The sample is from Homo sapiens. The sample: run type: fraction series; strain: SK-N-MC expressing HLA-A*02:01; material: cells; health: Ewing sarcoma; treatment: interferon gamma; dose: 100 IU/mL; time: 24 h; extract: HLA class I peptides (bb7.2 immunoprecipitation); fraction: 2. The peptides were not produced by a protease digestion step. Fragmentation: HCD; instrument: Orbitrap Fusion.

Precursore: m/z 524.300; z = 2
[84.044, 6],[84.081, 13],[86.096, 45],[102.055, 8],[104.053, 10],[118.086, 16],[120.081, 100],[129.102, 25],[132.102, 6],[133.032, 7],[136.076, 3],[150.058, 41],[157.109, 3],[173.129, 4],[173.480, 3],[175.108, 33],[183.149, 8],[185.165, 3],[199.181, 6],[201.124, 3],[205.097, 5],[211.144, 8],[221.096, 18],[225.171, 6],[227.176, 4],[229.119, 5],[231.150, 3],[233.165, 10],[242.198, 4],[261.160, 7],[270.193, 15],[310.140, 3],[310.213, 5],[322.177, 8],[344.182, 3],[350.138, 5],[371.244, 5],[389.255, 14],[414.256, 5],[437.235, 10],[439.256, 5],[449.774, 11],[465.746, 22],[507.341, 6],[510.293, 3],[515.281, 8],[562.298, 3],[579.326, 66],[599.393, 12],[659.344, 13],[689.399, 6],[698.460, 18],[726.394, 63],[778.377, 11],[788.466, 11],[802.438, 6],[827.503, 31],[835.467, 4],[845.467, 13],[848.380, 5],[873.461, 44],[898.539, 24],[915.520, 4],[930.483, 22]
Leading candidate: KLFPIVEAM - 0.99
Modified residues: none | Monoisotopic mass: 1046.5834 Da | Share of listed intensity explained: 44% | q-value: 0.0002 | Species: Homo sapiens | Precursor neutral mass: 1046.585 Da | Order not shown by the fragments: K1-F3, P4-I5
Interpreted peaks:
[84.044, 6] [immonium E-H2O],[84.081, 13] [immonium K-NH3],[86.096, 45] [immonium L/I],[102.055, 8] [immonium E],[104.053, 10] [immonium M],[118.086, 16] [unassigned],[120.081, 100] [immonium F],[129.102, 25] [unassigned],[132.102, 6] [unassigned],[133.032, 7] [unassigned],[136.076, 3] [unassigned],[150.058, 41] [y1],[157.109, 3] [unassigned],[173.129, 4] [unassigned],[173.480, 3] [unassigned],[175.108, 33] [unassigned],[183.149, 8] [unassigned],[185.165, 3] [unassigned],[199.181, 6] [unassigned],[201.124, 3] [unassigned],[205.097, 5] [unassigned],[211.144, 8] [unassigned],[221.096, 18] [y2],[225.171, 6] [unassigned],[227.176, 4] [unassigned],[229.119, 5] [unassigned],[231.150, 3] [unassigned],[233.165, 10] [unassigned],[242.198, 4] [unassigned],[261.160, 7] [unassigned],[270.193, 15] [unassigned],[310.140, 3] [unassigned],[310.213, 5] [int. PIV],[322.177, 8] [unassigned],[344.182, 3] [unassigned],[350.138, 5] [y3],[371.244, 5] [b3-H2O],[389.255, 14] [b3],[414.256, 5] [b7^2],[437.235, 10] [unassigned],[439.256, 5] [int. PIVE],[449.774, 11] [b8^2],[465.746, 22] [unassigned],[507.341, 6] [unassigned],[510.293, 3] [int. PIVEA],[515.281, 8] [unassigned],[562.298, 3] [unassigned],[579.326, 66] [unassigned],[599.393, 12] [b5],[659.344, 13] [y6],[689.399, 6] [unassigned],[698.460, 18] [b6],[726.394, 63] [unassigned],[778.377, 11] [unassigned],[788.466, 11] [unassigned],[802.438, 6] [unassigned],[827.503, 31] [b7],[835.467, 4] [unassigned],[845.467, 13] [unassigned],[848.380, 5] [unassigned],[873.461, 44] [unassigned],[898.539, 24] [b8],[915.520, 4] [unassigned],[930.483, 22] [unassigned]
Likely co-fragmented peptide: RLPPDFFGV, 2+, precursor 524.28. Ions: 118.086: y1, 175.108: y2, 270.193: b2, 322.177: y3, 579.326: b5, 726.394: b6, 778.377: y7, 873.461: b7, 930.483: b8